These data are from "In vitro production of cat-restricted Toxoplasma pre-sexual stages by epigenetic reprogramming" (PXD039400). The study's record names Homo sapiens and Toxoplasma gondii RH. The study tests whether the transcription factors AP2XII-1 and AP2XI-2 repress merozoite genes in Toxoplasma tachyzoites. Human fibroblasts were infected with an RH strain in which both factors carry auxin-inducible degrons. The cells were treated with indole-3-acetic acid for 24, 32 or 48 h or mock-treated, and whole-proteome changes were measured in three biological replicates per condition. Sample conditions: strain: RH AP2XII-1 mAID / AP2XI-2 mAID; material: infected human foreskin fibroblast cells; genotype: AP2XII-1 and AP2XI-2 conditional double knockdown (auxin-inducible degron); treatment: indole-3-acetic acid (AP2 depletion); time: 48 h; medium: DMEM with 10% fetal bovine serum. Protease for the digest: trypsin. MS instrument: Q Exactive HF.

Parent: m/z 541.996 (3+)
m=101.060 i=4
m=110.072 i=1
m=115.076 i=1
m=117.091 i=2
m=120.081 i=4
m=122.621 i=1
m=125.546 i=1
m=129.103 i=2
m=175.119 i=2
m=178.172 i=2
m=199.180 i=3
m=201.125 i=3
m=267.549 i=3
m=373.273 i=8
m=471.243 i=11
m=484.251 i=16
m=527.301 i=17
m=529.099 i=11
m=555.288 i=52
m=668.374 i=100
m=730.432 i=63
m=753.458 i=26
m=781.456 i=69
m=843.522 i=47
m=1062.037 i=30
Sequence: RTPEALLLLEDLLK
How sure: very likely
Bonds covered: 5 of 13
From protein: Transmembrane protein (BN1205_056640, V4ZDB4)
Taxon: Toxoplasma gondii
Peaks accounted for:
| m/z | ion |
|---|---|
| 129.103 | y1-H2O |
| 471.243 | int(LLED) |
| 484.251 | b4 |
| 555.288 | b5 |
| 668.374 | b6 |
| 730.432 | y6 |
| 753.458 | a7 |
| 781.456 | b7 |
| 843.522 | y7 |